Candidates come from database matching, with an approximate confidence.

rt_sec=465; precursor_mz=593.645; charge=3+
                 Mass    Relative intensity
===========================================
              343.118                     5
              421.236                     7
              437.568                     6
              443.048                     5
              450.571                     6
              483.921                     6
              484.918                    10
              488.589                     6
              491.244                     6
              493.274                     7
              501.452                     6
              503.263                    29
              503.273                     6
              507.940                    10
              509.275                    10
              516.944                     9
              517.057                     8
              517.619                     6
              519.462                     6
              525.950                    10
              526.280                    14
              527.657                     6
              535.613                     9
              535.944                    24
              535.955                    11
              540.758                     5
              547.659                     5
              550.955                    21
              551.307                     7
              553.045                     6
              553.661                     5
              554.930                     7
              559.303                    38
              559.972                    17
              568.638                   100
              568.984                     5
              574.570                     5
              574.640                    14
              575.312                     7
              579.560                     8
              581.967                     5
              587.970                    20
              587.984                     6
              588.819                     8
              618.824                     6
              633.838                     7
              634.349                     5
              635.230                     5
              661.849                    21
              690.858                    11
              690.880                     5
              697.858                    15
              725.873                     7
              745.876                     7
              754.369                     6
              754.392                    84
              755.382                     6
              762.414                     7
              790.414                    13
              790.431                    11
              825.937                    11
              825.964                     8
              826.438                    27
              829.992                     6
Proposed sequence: GAAGKEGIRGPRGDQGPVG (confidence 0.90)
Mods: none
Chemical formula: C73H123N27O25
Explained intensity: 27%
Cleavages seen: 7 of 18
Protein match: Collagen alpha-2(I) chain (Col1a2, Q01149)
Residues: 817-835
Protein's organism: Mus musculus
Residues the ladder does not order: G4-K5, E6-D14, P17-G19
Peak labels: y17+++ 550.96, y18+++ 574.64, prec-NH3+++ 587.97, b14++ 661.85, y14++ 697.86, b15++ 725.87, b16-NH3++ 745.88, b16++ 754.39, y16++ 790.41, y17++ 825.94

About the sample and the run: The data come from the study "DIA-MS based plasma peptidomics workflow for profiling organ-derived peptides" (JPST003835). The sample was sourced from Mus musculus. Sample details: material: kidney; extract: endogenous peptide extract. Enzyme field: none; sample not digested. The data come from timsTOF HT.